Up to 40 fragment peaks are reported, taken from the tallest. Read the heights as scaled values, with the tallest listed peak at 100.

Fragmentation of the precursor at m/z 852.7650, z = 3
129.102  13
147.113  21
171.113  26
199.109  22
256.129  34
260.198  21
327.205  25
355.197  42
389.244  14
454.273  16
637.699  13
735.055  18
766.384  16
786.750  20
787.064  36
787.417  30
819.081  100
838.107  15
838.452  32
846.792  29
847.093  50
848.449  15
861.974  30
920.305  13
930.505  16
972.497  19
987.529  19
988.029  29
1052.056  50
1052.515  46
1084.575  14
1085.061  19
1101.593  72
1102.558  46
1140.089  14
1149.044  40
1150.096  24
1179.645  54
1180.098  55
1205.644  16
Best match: TPGVVENHGYFLNPSRSSPQEIK
Match probability: 0.90
Mods: none | Elemental formula: C113H174N32O36 | Mass error: -1.4 ppm | Intensity explained: 27% | Precursor neutral mass: 2555.273 Da
Identified fragments:
147.113: y1 +K
260.198: y2 +I
389.244: y3 +E
199.109: b2 +TP
256.129: b3 +G
355.197: b4 +V
454.273: b5 +V
1149.044: b21 2+
129.102: y1-H2O
171.113: a2
327.205: a4
847.093: parent-NH3 3+

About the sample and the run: The sample was prepared from Homo sapiens. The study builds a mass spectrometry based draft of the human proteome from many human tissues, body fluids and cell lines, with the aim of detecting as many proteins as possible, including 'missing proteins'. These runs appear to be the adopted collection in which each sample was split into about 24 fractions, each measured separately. Cleavage enzyme: trypsin. Peptide fragmentation: HCD.